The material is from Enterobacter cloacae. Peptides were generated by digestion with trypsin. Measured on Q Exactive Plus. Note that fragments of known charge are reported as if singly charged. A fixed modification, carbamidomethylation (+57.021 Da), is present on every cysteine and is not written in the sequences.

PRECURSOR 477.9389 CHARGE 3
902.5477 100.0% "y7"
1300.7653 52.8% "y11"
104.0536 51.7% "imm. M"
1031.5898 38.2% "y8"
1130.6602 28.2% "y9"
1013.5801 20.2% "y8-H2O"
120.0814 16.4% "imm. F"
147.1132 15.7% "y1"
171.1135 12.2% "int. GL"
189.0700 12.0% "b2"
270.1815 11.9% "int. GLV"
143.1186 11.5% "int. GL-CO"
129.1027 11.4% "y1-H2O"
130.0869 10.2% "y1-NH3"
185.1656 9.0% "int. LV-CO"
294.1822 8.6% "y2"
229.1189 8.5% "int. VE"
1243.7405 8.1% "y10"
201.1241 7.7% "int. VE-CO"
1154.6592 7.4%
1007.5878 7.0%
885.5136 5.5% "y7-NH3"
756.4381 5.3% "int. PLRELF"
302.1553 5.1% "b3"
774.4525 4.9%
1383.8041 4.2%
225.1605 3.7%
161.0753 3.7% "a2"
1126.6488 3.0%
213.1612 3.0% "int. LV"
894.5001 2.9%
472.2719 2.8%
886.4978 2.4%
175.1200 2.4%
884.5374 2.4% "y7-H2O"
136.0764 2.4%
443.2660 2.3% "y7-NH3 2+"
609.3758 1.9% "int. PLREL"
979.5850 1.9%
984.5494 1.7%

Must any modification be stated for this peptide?
The answer is no.

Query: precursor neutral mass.
The neutral mass is 1430.795 Da, from (m/z − 1.00728) × 3.

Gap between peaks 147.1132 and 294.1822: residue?
Peak-to-peak difference 147.0690; matches phenylalanine (F), residue mass 147.0684.

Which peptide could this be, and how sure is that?
#1 MGLVEPLRELFK	99%

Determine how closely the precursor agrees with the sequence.
m/z (calc) = 477.9391; error = -0.5 ppm.

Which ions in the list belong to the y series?
y1, y2, y7, y8, y9, y10 and y11.

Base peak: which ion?
m/z 902.5477 is assigned as y7, that is, the last 7 residues (PLRELFK), charge 1+.